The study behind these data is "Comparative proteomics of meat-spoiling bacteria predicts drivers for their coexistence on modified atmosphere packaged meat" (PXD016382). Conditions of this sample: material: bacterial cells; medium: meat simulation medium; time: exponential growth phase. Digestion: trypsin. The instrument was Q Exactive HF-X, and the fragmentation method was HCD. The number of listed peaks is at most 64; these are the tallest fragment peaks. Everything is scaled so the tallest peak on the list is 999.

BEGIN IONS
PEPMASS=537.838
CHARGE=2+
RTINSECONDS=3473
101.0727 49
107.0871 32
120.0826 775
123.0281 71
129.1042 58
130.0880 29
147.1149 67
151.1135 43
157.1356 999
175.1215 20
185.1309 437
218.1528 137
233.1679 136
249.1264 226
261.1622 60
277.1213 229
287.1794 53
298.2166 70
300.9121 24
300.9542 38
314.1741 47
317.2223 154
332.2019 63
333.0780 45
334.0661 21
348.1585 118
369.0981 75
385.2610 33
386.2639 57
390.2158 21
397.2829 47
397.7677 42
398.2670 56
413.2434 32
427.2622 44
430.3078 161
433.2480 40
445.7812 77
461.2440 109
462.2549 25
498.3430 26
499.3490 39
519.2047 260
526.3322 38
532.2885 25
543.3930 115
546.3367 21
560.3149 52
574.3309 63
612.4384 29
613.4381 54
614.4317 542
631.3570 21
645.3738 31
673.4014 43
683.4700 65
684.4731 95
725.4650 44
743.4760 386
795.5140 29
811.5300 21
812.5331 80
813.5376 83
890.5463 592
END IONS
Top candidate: ALFEAILVAK, probability 0.99
Modified residues: none
Elemental formula: C52H87N11O13
Matched intensity: 77%
Bond coverage: 8 of 9
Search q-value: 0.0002
Taxon: Carnobacterium maltaromaticum
Stretches of unproven order: A1-L2
Annotation: y1+ +K (147.1149), y2+ +A (218.1528), y3+ +V (317.2223), y4+ +L (430.3078), y5+ +I (543.3930), y6+ +A (614.4317), y7+ +E (743.4760), y8+ +F (890.5463), y8++ (445.7812), b2+ +AL (185.1309), b3+ +F (332.2019), b4+ +E (461.2440), b5+ +A (532.2885), b6+ +I (645.3738), y1-H2O+ (129.1042), y1-NH3+ (130.0880), y7-H2O+ (725.4650), a2+ (157.1356), a4+ (433.2480), internal LF-CO (233.1679), internal FE-CO (249.1264), internal LF (261.1622), internal FE (277.1213), internal AIL (298.2166), internal EAI (314.1741), internal FEA (348.1585), internal AILV (397.2829), internal EAIL (427.2622), imm(F) (120.0826)